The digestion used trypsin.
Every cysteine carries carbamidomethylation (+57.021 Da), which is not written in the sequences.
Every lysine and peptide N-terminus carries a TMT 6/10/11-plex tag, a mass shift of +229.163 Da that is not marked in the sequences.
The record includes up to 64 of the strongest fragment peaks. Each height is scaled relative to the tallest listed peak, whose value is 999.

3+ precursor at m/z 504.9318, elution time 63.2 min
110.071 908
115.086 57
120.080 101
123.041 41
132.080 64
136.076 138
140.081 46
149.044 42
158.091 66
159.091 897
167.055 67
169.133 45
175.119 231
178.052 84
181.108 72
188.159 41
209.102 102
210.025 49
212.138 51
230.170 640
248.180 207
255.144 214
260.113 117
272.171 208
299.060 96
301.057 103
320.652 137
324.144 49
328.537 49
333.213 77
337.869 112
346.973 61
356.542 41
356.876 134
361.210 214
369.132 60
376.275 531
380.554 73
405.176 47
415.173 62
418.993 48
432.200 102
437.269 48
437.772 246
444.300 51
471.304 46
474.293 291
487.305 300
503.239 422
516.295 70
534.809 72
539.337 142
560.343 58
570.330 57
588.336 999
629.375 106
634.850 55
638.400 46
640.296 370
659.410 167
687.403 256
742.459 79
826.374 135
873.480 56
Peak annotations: 175.12 y1 | 272.17 y2 | 432.20 y3 | 503.24 y4 | 640.30 y5 | 320.65 y5++ | 826.37 y6 | 361.21 b1 | 474.29 b2 | 588.34 b3 | 687.40 b4 | 873.48 b5 | 158.09 y1-NH3 | 255.14 y2-NH3 | 415.17 y3-NH3 | 405.18 y6-NH3++ | 570.33 b3-H2O | 333.21 a1 | 560.34 a3 | 659.41 a4 | 181.11 internal-HA-CO | 209.10 internal-HA | 324.14 internal-WH | 369.13 internal-HAC | 110.07 Imm-H | 159.09 Imm-W | 230.17 whole tag
Proposed peptide: MLNVWHACPR
Confidence: 99%
Runners-up: none close
Mods: only the fixed ones
Theoretical neutral mass: 1511.7692 Da
Bond coverage: 9 of 9
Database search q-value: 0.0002
Precursor neutral mass: 1511.774 Da
Order not shown by the fragments: none